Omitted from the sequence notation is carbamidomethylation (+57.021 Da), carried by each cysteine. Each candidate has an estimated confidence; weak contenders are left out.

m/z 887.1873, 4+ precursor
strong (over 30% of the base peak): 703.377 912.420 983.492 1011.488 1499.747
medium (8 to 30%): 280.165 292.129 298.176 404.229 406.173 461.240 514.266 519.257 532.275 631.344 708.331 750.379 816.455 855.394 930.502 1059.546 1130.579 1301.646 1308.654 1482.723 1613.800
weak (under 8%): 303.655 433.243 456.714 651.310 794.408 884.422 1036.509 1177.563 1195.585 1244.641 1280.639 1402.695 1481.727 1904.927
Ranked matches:
1) RTYTEGFGVPSLYAVYQNPTGNAENIALDWAK	secure
Modifications: none
Monoisotopic mass: 3544.7263 Da
Share of listed intensity explained: 92%
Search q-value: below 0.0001
Measured neutral mass: 3544.720 Da
Order not fixed by the main ion series: R1-E5, P10-L12, Y13-V15, Y16-Q17, G21-N22, A27-L28, W30-K32
Annotation: 404.229 (y3), 519.257 (y4), 703.377 (y6), 816.455 (y7), 930.502 (y8), 1059.546 (y9), 1130.579 (y10), 1301.646 (y12), 1402.695 (y13), 1499.747 (y14), 750.379 (y14++), 1613.800 (y15), 1904.927 (y17), 651.310 (b5), 708.331 (b6), 855.394 (b7), 912.420 (b8), 456.714 (b8++), 1011.488 (b9), 1308.654 (b12), 1481.727 (y14-H2O), 1482.723 (y14-NH3), 1177.563 (b11-H2O), 884.422 (a8), 983.492 (a9), 280.165 (int(PSL-H2O)), 292.129 (int(YQ)), 298.176 (int(PSL)), 406.173 (int(YQN)), 461.240 (int(PSLY)), 532.275 (int(PSLYA)), 631.344 (int(PSLYAV))

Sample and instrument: Species of origin: Streptococcus mutans serotype C. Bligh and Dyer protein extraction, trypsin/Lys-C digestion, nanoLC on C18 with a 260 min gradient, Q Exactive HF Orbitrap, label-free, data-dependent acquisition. Sample details: material: cytoplasmic membrane; medium: Terleckyj defined medium; genotype: wild type. Digestion: trypsin. The data come from Q Exactive HF.